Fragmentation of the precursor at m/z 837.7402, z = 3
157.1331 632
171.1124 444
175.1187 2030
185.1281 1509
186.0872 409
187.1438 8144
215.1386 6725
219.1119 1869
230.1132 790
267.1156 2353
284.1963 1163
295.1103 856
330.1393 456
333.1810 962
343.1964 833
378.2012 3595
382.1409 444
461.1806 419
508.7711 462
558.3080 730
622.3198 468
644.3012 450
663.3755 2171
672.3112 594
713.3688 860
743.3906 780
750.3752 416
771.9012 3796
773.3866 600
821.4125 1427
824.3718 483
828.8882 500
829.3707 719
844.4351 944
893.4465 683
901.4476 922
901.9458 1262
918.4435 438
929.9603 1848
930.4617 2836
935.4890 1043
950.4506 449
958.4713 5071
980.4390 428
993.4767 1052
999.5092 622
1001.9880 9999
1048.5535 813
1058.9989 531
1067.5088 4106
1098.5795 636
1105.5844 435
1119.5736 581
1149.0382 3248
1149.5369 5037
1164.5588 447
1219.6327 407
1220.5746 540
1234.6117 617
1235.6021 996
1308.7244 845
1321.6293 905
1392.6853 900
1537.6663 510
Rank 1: TLYMSGGQMGC(+57.02)PIVFRGPNGAAAR [very strong, 99%]
Formula: C107H171N33O31S3 | Precursor error: +0.3 ppm | Explained intensity: 74% | Bonds covered: 13 of 23 | Measured neutral mass: 2510.199 Da | Order not shown by the fragments: T1-L2, Q8-M9, P12-I13, F15-R16, G17-A23
Assignments:
mz,ion
175.1187,y_1
713.3688,y_8
508.7711,y_10(2+)
558.3080,y_11(2+)
663.3755,y_13(2+)
743.3906,y_14(2+)
771.9012,y_15(2+)
901.4476,y_17(2+)
929.9603,y_18(2+)
958.4713,y_19(2+)
1001.9880,y_20(2+)
1067.5088,y_21(2+)
1149.0382,y_22(2+)
215.1386,b_2
378.2012,b_3
999.5092,y_10-NH3
1098.5795,y_11-NH3
1308.7244,y_13-NH3
993.4767,y_20-NH3(2+)
1058.9989,y_21-NH3(2+)
187.1438,a_2
186.0872,internal GQ
267.1156,internal YM-CO
295.1103,internal YM
330.1393,internal SGGQ
382.1409,internal YMS
901.9458,y_17(2+) iso1
930.4617,y_18(2+) iso1
1149.5369,y_22(2+) iso1

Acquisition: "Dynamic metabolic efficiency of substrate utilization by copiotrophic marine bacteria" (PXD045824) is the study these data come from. Organisms in this study: Alteromonas macleodii and Ruegeria pomeroyi DSS-3. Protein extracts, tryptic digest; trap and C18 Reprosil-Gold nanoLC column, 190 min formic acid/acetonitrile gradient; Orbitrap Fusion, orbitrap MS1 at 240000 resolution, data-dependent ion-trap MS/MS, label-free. The sample: strain: DSS-3; material: cells; medium: acetate. The sample was digested using trypsin. Instrument = Orbitrap Fusion.